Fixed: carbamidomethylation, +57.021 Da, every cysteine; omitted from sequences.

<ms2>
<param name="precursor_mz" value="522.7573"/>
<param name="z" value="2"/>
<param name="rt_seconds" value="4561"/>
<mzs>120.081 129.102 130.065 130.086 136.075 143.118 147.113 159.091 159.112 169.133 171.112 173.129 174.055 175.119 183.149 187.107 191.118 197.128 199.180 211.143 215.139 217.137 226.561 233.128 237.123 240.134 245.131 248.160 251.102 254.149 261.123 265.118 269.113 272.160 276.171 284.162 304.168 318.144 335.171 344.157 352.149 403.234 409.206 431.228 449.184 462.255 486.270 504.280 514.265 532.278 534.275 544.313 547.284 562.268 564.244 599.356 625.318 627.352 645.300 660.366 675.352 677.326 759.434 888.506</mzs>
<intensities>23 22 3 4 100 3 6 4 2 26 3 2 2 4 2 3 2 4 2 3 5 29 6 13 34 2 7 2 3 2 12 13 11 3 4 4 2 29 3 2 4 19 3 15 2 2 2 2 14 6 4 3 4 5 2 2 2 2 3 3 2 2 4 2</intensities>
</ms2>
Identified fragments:
136.075: Imm-Y
217.137: a2
245.131: b2
251.102: y2-H2O
254.149: int(GIT-H2O)
269.113: y2
272.160: int(GIT)
318.144: int(PYG)
352.149: y3-H2O
431.228: int(PYGI)
449.184: int(MPYG)
532.278: int(PYGIT)
534.275: a5
562.268: b5
675.352: b6
Peptide: IMPYGITYS
Certainty: 65%
Other contenders: none of these (confidence 35%)
Measured neutral mass: 1043.500 Da

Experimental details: Sample organism: Fervidobacterium pennivorans DSM 9078. Sample conditions: strain: DSM 9078; genome: CP003260. The protease here was trypsin. MS instrument: Orbitrap Exploris 480.